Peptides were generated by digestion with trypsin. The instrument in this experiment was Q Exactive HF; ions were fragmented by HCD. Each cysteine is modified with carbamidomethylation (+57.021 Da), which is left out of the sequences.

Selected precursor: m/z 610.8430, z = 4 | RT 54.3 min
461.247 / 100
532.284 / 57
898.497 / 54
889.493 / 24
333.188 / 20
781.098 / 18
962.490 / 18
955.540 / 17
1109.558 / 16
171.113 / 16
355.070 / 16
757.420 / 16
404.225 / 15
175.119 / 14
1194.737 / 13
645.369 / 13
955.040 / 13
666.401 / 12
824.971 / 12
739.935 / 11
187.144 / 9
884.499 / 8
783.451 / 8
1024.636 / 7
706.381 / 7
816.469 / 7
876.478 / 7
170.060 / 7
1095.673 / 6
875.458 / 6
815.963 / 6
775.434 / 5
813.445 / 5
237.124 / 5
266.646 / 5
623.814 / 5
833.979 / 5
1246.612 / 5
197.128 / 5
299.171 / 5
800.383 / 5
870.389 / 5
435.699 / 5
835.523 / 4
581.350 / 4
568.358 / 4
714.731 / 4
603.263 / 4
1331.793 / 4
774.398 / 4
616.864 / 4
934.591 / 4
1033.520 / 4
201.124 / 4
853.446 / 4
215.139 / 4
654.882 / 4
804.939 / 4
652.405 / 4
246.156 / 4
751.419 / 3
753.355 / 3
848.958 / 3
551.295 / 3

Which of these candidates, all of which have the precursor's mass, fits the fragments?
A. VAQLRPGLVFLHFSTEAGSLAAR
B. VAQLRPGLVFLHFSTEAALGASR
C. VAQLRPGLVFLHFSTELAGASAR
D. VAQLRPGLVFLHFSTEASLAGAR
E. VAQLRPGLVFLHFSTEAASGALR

VAQLRPGLVFLHFSTELAGASAR, candidate C.

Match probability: 99%
Peak annotations: 171.113 (b(2)); 175.119 (y(1)); 246.156 (y(2)); 266.646 (y(6)++); 299.171 (b(3)); 333.188 (y(3)); 404.225 (y(4)); 461.247 (y(5)); 532.284 (y(6)); 568.358 (b(5)); 623.814 (y(12)++); 645.369 (y(7)); 666.401 (b(12)++); 714.731 (y(20)+++); 739.935 (b(13)++); 757.420 (y(21)+++); 781.098 (y(22)+++); 783.451 (b(14)++); 824.971 (b(15)-H2O++); 833.979 (b(15)++); 835.523 (b(8)); 875.458 (y(9)); 889.493 (b(16)-H2O++); 898.497 (b(16)++); 934.591 (b(9)); 955.040 (b(17)++); 955.540 (b(17)++ 13C); 962.490 (y(10)); 1109.558 (y(11)); 1194.737 (b(11)); 1246.612 (y(12)); 1331.793 (b(12))